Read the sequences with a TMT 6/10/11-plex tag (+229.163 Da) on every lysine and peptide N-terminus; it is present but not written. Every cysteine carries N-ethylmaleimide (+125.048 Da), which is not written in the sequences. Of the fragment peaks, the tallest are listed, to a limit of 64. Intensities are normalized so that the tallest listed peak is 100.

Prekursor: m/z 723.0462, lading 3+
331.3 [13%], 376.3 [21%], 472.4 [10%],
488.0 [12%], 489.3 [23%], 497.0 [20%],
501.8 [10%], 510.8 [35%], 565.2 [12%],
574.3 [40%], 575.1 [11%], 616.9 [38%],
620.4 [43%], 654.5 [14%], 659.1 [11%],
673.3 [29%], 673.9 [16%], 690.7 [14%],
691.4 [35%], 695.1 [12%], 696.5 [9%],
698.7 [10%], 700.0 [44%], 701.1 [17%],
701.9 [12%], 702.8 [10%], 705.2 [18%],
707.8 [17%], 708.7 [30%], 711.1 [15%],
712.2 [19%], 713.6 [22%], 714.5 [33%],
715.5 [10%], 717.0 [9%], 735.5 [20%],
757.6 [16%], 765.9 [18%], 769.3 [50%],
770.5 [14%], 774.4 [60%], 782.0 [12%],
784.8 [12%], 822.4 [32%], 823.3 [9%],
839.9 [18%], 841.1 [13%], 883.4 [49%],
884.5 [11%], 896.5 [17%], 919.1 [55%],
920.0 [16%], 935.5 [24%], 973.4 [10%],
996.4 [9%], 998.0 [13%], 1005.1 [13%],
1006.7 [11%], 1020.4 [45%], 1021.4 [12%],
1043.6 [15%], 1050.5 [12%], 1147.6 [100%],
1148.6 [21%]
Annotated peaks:
489.3,y2+
620.4,y3+
735.5,y4+
822.4,y5+
935.5,y6+
1050.5,y7+
1147.6,y8+
574.3,y8++
700.0,y10++
757.6,y11++
919.1,y14++
331.3,b1+
769.3,b5+
883.4,b6+
1020.4,b7+
510.8,b7++
616.9,b9++
673.3,b10++
774.4,b12++
839.9,b13++
896.5,b14++
501.8,b7-H2O++
707.8,b11-H2O++
770.5,b5+ isotope
823.3,y5+ isotope
884.5,b6+ isotope
1021.4,b7+ isotope
1148.6,y8+ isotope
Likeliest peptide: TPPEDNHPDLSDMLK - 99%
PTMs: only the fixed ones
Elemental formula: C88[13C]8H153N21[15N]2O31S
Monoisotopic mass: 2166.1033 Da
Error: +6.2 ppm
Intensity explained: 61%
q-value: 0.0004
Source protein: N-acetyllactosaminide beta-1,3-N-acetylglucosaminyltransferase 2 (B3GNT2, Q9Z222)
Taxon: Mus musculus
Precursor neutral mass: 2166.117 Da
Order taken from the database: P2-E4

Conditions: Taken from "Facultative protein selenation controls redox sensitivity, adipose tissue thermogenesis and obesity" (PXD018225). The sample comes from Mus musculus. The digestion used trypsin. Spectra were recorded on LTQ Orbitrap Velos using CID fragmentation. Expect fragment mass errors of up to 0.5 m/z.